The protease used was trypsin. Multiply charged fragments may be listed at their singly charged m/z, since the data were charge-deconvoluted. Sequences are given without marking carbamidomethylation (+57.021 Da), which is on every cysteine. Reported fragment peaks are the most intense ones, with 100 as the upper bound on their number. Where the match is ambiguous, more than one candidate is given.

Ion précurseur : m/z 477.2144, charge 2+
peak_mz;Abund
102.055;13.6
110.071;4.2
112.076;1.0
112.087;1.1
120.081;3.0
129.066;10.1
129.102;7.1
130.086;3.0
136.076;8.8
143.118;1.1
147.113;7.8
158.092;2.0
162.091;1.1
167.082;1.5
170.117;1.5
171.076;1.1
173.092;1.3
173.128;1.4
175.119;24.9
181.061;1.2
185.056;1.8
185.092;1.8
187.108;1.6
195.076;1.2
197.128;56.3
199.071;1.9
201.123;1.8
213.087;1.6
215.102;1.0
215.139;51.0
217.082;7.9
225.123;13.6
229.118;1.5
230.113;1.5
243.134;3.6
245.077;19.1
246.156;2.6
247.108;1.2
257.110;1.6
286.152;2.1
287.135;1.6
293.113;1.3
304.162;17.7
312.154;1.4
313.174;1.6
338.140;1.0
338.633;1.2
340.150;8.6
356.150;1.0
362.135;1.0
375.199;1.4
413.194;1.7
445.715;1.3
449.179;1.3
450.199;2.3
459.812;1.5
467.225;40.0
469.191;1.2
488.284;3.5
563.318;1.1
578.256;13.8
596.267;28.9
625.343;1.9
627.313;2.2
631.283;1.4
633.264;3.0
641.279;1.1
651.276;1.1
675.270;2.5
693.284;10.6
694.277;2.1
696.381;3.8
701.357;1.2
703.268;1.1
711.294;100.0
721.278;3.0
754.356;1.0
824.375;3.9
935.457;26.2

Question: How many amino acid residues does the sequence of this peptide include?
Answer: 7 residues long.

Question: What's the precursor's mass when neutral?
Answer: Subtract 1.00728 from the m/z and multiply the result by 2: 952.414 Da.

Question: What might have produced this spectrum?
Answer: EIDEYER - 99%

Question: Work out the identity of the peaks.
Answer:
mz,ion
102.055,a1
112.087,Imm-R-NH3
136.076,Imm-Y
158.092,y1-NH3
175.119,y1
201.123,ID-CO internal
215.139,a2
217.082,DE-CO internal
225.123,b2-H2O
229.118,ID internal
243.134,b2
245.077,DE internal
286.152,y2-H2O
287.135,y2-NH3
293.113,EY internal
304.162,y2
340.150,b3-H2O
356.150,y5²⁺
450.199,y3-NH3
467.225,y3
469.191,b4-H2O
578.256,y4-H2O
596.267,y4
693.284,y5-H2O
711.294,y5
824.375,y6

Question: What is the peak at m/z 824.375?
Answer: At m/z 824.375: y6, corresponding to the last 6 residues (IDEYER), charge 1+.

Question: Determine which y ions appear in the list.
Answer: y1, y2, y3, y4, y5 and y6.

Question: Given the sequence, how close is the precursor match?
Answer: The expected m/z is 477.2142, making the error +0.5 ppm.

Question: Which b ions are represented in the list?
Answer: b2.